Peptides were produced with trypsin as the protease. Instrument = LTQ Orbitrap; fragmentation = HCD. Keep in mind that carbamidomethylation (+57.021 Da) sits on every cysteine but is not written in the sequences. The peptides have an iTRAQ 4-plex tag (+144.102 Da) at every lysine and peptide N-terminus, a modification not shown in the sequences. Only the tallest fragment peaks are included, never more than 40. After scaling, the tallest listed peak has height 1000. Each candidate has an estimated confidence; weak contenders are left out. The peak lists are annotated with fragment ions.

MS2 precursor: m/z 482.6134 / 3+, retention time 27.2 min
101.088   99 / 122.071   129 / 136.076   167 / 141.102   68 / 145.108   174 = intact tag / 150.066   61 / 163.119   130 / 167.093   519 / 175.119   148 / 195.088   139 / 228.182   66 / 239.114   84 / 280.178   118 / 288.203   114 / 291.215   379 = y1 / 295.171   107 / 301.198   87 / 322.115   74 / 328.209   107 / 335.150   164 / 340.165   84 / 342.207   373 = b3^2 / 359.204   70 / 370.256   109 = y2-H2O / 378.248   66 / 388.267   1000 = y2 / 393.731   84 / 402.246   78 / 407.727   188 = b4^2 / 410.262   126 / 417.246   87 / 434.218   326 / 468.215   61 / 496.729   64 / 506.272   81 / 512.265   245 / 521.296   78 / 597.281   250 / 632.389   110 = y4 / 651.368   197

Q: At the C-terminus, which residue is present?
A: Lysine, K.

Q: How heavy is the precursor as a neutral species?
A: Computed: 1444.818 Da. Method: (m/z − 1.00728) × 3.

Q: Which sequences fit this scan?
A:
- HKEMPFPK, 0.99

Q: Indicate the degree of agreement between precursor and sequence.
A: The m/z should be 482.6148 in theory, so the error is -2.9 ppm.